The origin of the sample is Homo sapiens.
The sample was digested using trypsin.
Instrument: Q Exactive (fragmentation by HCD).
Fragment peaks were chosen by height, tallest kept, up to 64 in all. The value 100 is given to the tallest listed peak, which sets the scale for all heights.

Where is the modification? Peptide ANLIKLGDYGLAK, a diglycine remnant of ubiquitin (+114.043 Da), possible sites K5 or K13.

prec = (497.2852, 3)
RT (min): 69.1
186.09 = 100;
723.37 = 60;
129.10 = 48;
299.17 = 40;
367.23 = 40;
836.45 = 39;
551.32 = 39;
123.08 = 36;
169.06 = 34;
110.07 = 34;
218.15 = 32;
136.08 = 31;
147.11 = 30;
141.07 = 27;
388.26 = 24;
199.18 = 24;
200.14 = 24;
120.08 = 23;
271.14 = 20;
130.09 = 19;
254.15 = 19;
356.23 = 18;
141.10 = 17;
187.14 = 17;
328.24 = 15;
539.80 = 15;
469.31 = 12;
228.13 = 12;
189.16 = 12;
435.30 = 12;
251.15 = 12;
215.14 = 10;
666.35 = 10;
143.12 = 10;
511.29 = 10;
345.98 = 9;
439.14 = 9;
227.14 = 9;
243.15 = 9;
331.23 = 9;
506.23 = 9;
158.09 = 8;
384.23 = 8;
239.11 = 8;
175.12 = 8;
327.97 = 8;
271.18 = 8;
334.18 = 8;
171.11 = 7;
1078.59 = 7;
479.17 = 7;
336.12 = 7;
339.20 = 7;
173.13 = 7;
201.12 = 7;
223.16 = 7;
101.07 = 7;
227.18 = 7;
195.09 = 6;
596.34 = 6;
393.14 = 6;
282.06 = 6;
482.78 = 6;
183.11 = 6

Compatible with y5 at 551.32, y7 at 723.37 and y8 at 836.45: K5. Not compatible: K13. The position is K5, as in ANLIK[GG]LGDYGLAK.

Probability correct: 99%
Matched peaks:
ion	m/z
y1-H2O	129.10
y1-NH3	130.09
imm. Y	136.08
LG-CO internal	143.12
y1	147.11
a2	158.09
b2-NH3	169.06
LG internal	171.11
b2	186.09
LI-CO internal	199.18
y2-H2O	200.14
y2-NH3	201.12
y2	218.15
LI internal	227.18
NL internal	228.13
a3	271.18
b3	299.17
IK[GG]-CO internal	328.24
y3	331.23
YGL internal	334.18
GDY internal	336.12
IK[GG] internal	356.23
y4	388.26
GDYG internal	393.14
LIK[GG] internal	469.31
y9++	539.80
y5	551.32
y10++	596.34
y6	666.35
y7	723.37
y8	836.45
y9	1078.59